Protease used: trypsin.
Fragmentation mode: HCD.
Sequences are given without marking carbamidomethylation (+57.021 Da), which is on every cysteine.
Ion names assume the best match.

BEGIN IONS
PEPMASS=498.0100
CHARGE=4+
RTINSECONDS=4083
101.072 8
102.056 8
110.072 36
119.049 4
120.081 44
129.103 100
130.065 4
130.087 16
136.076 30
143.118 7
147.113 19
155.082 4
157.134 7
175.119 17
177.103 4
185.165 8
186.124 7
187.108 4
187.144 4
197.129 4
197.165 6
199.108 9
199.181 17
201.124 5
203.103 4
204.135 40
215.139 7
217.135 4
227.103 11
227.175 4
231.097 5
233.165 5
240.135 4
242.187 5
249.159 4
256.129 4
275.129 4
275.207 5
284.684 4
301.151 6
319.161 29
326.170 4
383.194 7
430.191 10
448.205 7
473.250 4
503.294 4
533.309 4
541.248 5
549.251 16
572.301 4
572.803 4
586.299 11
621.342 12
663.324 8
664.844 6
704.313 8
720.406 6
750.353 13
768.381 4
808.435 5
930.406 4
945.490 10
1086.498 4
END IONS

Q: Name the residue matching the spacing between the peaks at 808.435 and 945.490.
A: Here the gap is 137.055, a match for histidine (H) with its residue mass of 137.059.

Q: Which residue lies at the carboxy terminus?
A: Residue: lysine (K).

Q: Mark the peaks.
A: 147.11: y1 | 204.14: y2 | 319.16: y3 | 448.21: y4 | 549.25: y5 | 275.13: y5 2+ | 242.19: b2 | 533.31: b5 | 808.44: b7 | 945.49: b8 | 473.25: b8 2+ | 586.30: b10 2+ | 129.10: y1-H2O | 130.09: y1-NH3 | 186.12: y2-H2O | 187.11: y2-NH3 | 301.15: y3-H2O | 430.19: y4-H2O | 187.14: internal LT-CO | 197.13: internal LT-H2O | 199.11: internal PE-CO | 203.10: internal TE-CO | 215.14: internal LT | 227.10: internal PE | 231.10: internal TE | 326.17: internal PEV | 383.19: internal PEVG | 101.07: immonium Q | 102.06: immonium E | 110.07: immonium H | 120.08: immonium F | 136.08: immonium Y

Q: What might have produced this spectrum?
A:
* KLYGAQFHPEVGLTEN[Deamidated]GK (prob. 0.99)

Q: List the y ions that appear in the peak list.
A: y1, y2, y3, y4 and y5.

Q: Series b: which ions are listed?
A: b2, b5, b7, b8 and b10.

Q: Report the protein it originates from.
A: GMP synthase [glutamine-hydrolyzing] (GMPS, P49915), residues 183 to 200.